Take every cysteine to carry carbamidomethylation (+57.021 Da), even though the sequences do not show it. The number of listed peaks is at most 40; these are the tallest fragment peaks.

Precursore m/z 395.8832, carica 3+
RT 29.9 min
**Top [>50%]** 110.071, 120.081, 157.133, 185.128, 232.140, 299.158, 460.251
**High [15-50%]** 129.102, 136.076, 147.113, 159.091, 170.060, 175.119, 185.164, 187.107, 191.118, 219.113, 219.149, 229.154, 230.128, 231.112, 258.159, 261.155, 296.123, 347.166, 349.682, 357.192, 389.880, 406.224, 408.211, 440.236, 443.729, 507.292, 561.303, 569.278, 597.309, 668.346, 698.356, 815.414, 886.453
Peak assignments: 147.113 -> y(1), 668.346 -> y(5), 815.414 -> y(6), 408.211 -> y(6)^2+, 886.453 -> y(7), 443.729 -> y(7)^2+, 187.107 -> b(2), 129.102 -> y(1)-18, 389.880 -> precursor-18^3+, 120.081 -> F immonium, 136.076 -> Y immonium
Assignment: VSLAFFYNPK
Posterior probability: 98%
Calculated mass: 1184.6230 Da; Precursor error: +4.0 ppm; Bonds covered: 5 of 9; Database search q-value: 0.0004; Precursor neutral mass: 1184.628 Da; Stretches of unproven order: V1-S2, F6-P9

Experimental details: Source organism: Arabidopsis thaliana. Sample details: material: anthers; time: flower stage 12-15; genotype: QQS overexpression (35S:QQS-GFP); extract: anti-GFP immunoprecipitation. Digestion protease: trypsin. MS/MS on LTQ, fragmentation by HCD.